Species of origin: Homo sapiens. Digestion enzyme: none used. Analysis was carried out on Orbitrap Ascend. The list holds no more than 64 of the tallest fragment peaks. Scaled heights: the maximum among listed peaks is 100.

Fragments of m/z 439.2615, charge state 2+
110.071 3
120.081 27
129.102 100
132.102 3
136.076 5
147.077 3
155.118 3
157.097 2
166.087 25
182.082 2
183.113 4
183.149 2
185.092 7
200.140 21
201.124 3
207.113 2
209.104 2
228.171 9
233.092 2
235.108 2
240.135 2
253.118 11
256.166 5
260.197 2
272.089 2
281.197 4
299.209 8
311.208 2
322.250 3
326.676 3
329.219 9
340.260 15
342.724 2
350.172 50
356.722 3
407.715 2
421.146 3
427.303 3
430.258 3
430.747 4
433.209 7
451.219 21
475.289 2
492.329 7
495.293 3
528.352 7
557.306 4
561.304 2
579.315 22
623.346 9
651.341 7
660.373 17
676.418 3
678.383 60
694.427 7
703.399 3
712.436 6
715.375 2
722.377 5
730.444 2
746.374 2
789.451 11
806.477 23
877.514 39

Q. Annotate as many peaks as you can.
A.
166.087 y1
253.118 y2
350.172 y3
451.219 y4
579.315 y5
678.383 y6
806.477 y7
200.140 b2
299.209 b3
427.303 b4
528.352 b5
712.436 b7
356.722 b7^2
235.108 y2-H2O
433.209 y4-H2O
561.304 y5-H2O
660.373 y6-H2O
789.451 y7-NH3
183.113 b2-NH3
281.197 b3-H2O
256.166 b5-NH3^2
694.427 b7-H2O
430.258 p-H2O^2
430.747 p-NH3^2
877.514 p
157.097 int PS-CO
185.092 int PS
228.171 int KV
311.208 int VKT-H2O
329.219 int VKT
120.081 immonium F

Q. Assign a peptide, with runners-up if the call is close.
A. AKVKTPSF - 99%

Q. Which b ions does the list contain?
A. b2, b3, b4, b5 and b7.

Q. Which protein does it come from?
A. Neuroblast differentiation-associated protein AHNAK (AHNAK, Q09666), residues 5180 to 5187.

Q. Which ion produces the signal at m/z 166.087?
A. It is y1 at m/z 166.087: the last residue (F), charge 1+.

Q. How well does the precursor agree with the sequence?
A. Theoretical m/z = 439.2607, thus error = +1.8 ppm.